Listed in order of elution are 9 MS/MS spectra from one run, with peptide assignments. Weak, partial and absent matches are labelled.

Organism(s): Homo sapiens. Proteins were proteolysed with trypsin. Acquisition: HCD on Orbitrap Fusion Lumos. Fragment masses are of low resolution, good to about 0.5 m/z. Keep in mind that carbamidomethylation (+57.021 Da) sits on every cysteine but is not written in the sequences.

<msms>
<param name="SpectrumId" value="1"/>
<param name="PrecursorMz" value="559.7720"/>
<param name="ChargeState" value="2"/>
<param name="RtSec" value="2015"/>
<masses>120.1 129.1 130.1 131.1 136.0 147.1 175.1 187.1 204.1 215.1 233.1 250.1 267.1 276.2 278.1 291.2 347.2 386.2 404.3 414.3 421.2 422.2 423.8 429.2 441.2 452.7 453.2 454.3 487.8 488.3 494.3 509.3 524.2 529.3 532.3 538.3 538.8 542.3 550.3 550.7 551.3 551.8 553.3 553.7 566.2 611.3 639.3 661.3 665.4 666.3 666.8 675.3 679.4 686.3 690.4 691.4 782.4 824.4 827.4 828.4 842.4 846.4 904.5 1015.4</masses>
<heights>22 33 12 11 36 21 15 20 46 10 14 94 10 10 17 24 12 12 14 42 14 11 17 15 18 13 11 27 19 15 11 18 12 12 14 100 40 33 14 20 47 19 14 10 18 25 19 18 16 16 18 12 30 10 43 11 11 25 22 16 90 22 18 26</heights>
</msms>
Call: (carb)-TFHHVYSGK (80%)
Identified fragments: {"147.1": "y1 +K", "204.1": "y2 +G", "291.2": "y3 +S", "454.3": "y4 +Y", "553.3": "y5 +V", "690.4": "y6 +H", "827.4": "y7 +H", "414.3": "y7(2+)", "487.8": "y8(2+) +F", "429.2": "b3 +(carb)-TFH", "566.2": "b4 +H", "665.4": "b5 +V", "129.1": "y1-18", "187.1": "y2-17", "550.7": "parent-18(2+)", "120.1": "immonium F", "136.0": "immonium Y", "691.4": "y6+i"}

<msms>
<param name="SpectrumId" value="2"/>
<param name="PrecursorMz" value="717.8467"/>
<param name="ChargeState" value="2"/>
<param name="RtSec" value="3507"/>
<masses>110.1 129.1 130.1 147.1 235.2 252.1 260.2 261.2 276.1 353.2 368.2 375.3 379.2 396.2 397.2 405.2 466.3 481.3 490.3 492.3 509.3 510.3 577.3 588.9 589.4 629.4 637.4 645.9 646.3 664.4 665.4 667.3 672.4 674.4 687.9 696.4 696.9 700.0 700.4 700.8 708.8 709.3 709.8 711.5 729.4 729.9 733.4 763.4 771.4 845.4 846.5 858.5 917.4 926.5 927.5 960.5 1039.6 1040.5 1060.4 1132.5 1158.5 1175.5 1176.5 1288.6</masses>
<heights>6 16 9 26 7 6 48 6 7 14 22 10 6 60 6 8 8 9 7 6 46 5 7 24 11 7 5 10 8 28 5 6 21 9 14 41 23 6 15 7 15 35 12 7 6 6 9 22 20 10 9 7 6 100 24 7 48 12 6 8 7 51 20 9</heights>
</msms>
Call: (carb)-TNHIYVSSDDIK (85%)
Identified fragments: {"147.1": "y1 +K", "260.2": "y2 +I", "375.3": "y3 +D", "490.3": "y4 +D", "577.3": "y5 +S", "664.4": "y6 +S", "763.4": "y7 +V", "926.5": "y8 +Y", "1039.6": "y9 +I", "588.9": "y10(2+) +H", "645.9": "y11(2+) +N", "396.2": "b3 +(carb)-TNH", "509.3": "b4 +I", "672.4": "b5 +Y", "771.4": "b6 +V", "858.5": "b7 +S", "1060.4": "b9 +SD", "1175.5": "b10 +D", "1288.6": "b11 +I", "129.1": "y1-18", "646.3": "y6-18", "379.2": "b3-17", "492.3": "b4-17", "1158.5": "b10-17", "368.2": "a3", "481.3": "a4", "917.4": "a8", "708.8": "parent-18(2+)", "110.1": "immonium H", "397.2": "b3+i", "510.3": "b4+i", "665.4": "y6+i", "1040.5": "y9+i", "1176.5": "b10+i"}

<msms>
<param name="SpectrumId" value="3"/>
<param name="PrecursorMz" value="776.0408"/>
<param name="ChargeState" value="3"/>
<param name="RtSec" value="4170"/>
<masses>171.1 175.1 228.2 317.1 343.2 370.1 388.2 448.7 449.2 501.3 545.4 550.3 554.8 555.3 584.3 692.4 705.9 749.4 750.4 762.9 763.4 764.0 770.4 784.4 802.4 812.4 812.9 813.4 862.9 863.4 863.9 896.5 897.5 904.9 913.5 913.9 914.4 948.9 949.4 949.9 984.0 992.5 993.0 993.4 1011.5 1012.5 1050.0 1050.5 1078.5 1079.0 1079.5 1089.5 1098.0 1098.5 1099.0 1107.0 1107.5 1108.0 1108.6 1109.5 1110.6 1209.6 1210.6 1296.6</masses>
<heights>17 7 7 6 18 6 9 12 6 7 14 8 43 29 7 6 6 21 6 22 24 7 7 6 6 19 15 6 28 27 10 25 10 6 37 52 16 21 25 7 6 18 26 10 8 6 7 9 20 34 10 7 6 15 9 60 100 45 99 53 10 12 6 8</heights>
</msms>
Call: none found

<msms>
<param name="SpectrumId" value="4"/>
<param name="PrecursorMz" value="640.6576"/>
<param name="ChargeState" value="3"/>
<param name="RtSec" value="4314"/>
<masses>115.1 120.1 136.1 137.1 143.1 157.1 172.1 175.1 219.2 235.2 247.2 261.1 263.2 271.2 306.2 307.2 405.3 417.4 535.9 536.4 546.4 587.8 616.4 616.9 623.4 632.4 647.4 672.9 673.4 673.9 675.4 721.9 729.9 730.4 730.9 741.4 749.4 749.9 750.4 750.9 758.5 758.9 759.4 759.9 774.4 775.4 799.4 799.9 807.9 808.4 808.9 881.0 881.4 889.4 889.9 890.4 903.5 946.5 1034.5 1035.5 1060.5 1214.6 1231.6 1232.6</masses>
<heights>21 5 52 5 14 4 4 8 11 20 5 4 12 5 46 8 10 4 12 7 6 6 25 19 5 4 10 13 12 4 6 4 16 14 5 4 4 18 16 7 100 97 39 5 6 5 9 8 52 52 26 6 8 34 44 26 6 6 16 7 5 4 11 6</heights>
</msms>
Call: (carb)-VYVGNLGNNGNKTELER (85%)
Identified fragments: {"175.1": "y1 +R", "417.4": "y3 +LE", "546.4": "y4 +E", "647.4": "y5 +T", "889.4": "y7 +NK", "946.5": "y8 +G", "1060.5": "y9 +N", "587.8": "y10(2+) +N", "1231.6": "y11 +G", "616.4": "y11(2+)", "672.9": "y12(2+) +L", "729.9": "y13(2+) +N", "758.5": "y14(2+) +G", "808.4": "y15(2+) +V", "889.9": "y16(2+) +Y", "143.1": "b1 +(carb)-V", "306.2": "b2 +Y", "405.3": "b3 +V", "157.1": "y1-18", "1214.6": "y11-17", "749.4": "y14-18(2+)", "799.9": "b15-18(2+)", "115.1": "a1", "136.1": "immonium Y", "1232.6": "y11+i"}

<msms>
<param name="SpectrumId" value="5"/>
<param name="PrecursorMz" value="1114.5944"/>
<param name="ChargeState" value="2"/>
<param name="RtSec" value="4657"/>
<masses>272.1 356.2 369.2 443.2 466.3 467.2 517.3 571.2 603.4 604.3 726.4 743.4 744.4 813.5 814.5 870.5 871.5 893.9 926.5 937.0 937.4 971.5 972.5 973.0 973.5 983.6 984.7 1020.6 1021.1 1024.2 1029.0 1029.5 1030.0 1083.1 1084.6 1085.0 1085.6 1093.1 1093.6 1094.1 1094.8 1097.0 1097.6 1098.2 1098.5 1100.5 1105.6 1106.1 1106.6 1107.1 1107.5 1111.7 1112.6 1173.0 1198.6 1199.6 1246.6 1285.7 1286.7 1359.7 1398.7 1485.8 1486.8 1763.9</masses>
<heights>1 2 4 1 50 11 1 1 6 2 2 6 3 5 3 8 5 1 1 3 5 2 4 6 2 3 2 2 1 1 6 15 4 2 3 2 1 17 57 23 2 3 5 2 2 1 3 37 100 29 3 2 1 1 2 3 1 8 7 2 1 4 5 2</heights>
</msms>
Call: (carb)-KLASQGDSISSQLGPIHPPPR (65%); else K(carb)LASQGDSISSQLGPIHPPPR (25%)
The fragments leave the site open.
Identified fragments for the first candidate: {"369.2": "y3 +PPR", "466.3": "y4 +P", "603.4": "y5 +H", "813.5": "y7 +PI", "870.5": "y8 +G", "983.6": "y9 +L", "1198.6": "y11 +SQ", "1285.7": "y12 +S", "1485.8": "y14 +SI", "937.4": "y18(2+)", "972.5": "y19(2+) +A", "1029.5": "y20(2+) +L", "356.2": "b3 +(carb)-KLA", "743.4": "b7", "1093.6": "y10-18", "726.4": "b7-17", "926.5": "b9-17", "1100.5": "b11-17", "1106.1": "parent-18(2+)", "467.2": "y4+i", "604.3": "y5+i", "744.4": "b7+i", "814.5": "y7+i", "871.5": "y8+i", "1286.7": "y12+i"}

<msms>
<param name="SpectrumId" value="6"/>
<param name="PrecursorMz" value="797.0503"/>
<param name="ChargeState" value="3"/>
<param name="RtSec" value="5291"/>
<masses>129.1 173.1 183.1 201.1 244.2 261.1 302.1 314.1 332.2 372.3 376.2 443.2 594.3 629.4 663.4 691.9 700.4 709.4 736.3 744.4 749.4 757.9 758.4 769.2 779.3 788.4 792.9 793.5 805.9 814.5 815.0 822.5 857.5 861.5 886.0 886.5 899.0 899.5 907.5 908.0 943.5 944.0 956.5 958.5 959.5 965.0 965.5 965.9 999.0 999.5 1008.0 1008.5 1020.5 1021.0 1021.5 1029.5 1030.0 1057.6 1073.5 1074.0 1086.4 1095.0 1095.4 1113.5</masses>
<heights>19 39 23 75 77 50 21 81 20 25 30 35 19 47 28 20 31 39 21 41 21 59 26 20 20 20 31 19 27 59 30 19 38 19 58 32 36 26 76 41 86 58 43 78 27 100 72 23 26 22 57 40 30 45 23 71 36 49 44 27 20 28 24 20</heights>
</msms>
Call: none found

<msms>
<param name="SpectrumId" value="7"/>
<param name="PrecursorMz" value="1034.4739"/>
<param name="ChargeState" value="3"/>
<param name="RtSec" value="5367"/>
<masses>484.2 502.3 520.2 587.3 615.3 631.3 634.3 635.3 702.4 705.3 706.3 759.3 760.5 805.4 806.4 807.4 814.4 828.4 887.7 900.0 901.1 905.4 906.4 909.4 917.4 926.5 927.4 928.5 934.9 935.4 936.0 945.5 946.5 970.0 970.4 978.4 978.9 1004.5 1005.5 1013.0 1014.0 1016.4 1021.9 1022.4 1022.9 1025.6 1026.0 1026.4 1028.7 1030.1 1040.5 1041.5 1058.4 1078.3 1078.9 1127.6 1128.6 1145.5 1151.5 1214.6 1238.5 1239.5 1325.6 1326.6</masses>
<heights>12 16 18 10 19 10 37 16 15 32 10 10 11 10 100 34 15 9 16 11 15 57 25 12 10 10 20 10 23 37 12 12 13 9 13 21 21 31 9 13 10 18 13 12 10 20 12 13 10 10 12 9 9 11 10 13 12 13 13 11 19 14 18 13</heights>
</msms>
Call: GSDELLSGSVLSSPNSNMSSM(ox)VVTANGNDSK via the M+1 peak (60%); else GSDELLSGSVLSSPNSN(deam)MSSM(ox)VVTANGNDSK (20%); else GSDELLSGSVLSSPN(deam)SNMSSM(ox)VVTANGNDSK (15%)
Deamidation and a 13C precursor both add about 1 Da.
Identified fragments for the first candidate: {"520.2": "y5", "634.3": "y6 +N", "705.3": "y7 +A", "806.4": "y8 +T", "905.4": "y9 +V", "1004.5": "y10 +V", "1151.5": "y11 +M(ox)", "1238.5": "y12 +S", "1325.6": "y13 +S", "934.9": "y18(2+)", "978.4": "y19(2+) +S", "1021.9": "y20(2+) +S", "502.3": "b5", "615.3": "b6 +L", "702.4": "b7 +S", "759.3": "b8 +G", "945.5": "b10 +SV", "1145.5": "b12 +LS", "484.2": "b5-18", "828.4": "b9-18", "1127.6": "b12-18", "1214.6": "b13-18", "587.3": "a6", "635.3": "y6+i", "706.3": "y7+i", "807.4": "y8+i", "906.4": "y9+i", "1005.5": "y10+i", "1128.6": "b12-18+i", "1239.5": "y12+i", "1326.6": "y13+i"}

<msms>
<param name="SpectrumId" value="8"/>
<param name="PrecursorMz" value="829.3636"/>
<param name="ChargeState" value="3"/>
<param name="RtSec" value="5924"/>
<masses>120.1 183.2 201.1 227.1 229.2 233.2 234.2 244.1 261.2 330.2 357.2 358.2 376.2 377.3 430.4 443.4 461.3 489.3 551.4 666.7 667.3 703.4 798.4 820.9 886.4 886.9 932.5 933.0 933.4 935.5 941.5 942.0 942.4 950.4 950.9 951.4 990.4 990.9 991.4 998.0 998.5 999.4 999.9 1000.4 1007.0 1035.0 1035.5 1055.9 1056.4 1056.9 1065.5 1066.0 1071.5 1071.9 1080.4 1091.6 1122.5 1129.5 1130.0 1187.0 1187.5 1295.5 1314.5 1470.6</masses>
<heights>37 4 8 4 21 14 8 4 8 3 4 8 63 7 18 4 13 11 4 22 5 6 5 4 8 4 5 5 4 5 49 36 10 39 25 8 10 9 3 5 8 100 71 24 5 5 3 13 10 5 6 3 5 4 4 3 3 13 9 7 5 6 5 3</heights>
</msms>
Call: LDFLPEMMVDHCSLNSS(ph)PVSK (80%); else LDFLPEMMVDHCSLNS(ph)SPVSK (15%)
The fragments leave the site open.
Identified fragments for the first candidate: {"234.2": "y2 +SK", "430.4": "y4 +PV", "798.4": "y7 +NSS(ph)", "998.5": "y9 +SL", "1295.5": "y11 +HC", "820.9": "y14(2+) +MVD", "886.4": "y15(2+) +M", "950.9": "y16(2+) +E", "999.4": "y17(2+) +P", "666.7": "y17(3+)", "1055.9": "y18(2+) +L", "1129.5": "y19(2+) +F", "1187.0": "y20(2+) +D", "229.2": "b2 +LD", "376.2": "b3 +F", "489.3": "b4 +L", "667.3": "y6-17", "942.0": "y16-18(2+)", "990.4": "y17-18(2+)", "1007.0": "y18-98(2+)", "1080.4": "y19-98(2+)", "1470.6": "b12-18", "201.1": "a2", "461.3": "a4", "120.1": "immonium F", "377.3": "b3+i"}

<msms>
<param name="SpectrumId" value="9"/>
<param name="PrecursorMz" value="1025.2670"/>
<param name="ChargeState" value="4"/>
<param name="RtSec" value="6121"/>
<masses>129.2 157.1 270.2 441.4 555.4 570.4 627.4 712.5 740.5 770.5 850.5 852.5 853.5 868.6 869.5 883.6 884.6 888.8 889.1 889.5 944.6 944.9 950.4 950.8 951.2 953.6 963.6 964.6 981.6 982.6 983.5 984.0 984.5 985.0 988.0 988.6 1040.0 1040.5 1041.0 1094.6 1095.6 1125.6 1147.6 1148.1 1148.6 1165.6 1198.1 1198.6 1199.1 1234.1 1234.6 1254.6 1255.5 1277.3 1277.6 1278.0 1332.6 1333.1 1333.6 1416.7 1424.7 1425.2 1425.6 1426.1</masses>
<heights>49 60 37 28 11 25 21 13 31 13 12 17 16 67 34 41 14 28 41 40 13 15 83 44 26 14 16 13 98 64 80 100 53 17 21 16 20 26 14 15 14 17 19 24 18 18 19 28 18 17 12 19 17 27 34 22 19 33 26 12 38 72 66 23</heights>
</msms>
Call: (carb)-IIPTLEEGLQLPSPTATSQLPLESDAVECLNYQHYK (35%)
Identified fragments: {"852.5": "y6", "1125.6": "y8 +CL", "1254.6": "y9 +E", "1424.7": "y11 +AV", "770.5": "y12(2+) +D", "983.5": "y16(2+)", "1040.0": "y17(2+) +L", "1147.6": "y19(2+) +SQ", "1198.1": "y20(2+) +T", "1333.1": "y23(2+) +PTA", "889.1": "y23(3+)", "1425.2": "y25(2+) +PS", "950.4": "y25(3+)", "988.0": "y26(3+) +L", "1277.3": "y34(3+)", "157.1": "b1 +(carb)-I", "270.2": "b2 +I", "129.2": "a1 or y1-18", "1255.5": "y9+i"}